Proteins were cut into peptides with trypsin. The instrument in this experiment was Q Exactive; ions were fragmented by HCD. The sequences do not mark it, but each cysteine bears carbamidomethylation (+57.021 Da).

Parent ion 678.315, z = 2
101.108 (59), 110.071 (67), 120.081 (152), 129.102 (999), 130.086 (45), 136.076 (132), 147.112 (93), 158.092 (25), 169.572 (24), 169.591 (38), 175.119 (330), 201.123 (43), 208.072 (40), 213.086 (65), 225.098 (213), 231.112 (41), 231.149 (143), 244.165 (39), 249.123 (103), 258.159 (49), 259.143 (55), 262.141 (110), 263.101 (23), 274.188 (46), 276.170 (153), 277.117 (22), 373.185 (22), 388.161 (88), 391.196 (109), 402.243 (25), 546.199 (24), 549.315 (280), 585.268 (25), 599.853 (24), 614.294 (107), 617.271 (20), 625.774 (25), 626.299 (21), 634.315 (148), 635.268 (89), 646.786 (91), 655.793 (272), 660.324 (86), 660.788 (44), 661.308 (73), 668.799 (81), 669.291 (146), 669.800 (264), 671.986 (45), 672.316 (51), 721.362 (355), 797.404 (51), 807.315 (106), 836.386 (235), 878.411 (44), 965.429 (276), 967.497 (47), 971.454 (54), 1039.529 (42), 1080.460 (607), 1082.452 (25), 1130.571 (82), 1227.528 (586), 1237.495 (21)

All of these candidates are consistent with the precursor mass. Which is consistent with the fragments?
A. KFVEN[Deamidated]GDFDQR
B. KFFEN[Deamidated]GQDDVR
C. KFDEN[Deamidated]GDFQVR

Best fit: C
Matched b and y ions: 4 for A, 6 for B and 14 for C.

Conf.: firm, 99%
Fragment matches: 175.119 [y1], 274.188 [y2], 402.243 [y3], 549.315 [y4], 721.362 [y6], 836.386 [y7], 965.429 [y8], 1080.460 [y9], 1227.528 [y10], 276.170 [b2], 391.196 [b3], 635.268 [b5], 807.315 [b7], 1082.452 [b9], 158.092 [y1-NH3], 258.159 [b2-H2O], 259.143 [b2-NH3], 373.185 [b3-H2O], 101.108 [a1], 669.800 [p-NH3²⁺], 263.101 [internal FD], 120.081 [F immonium]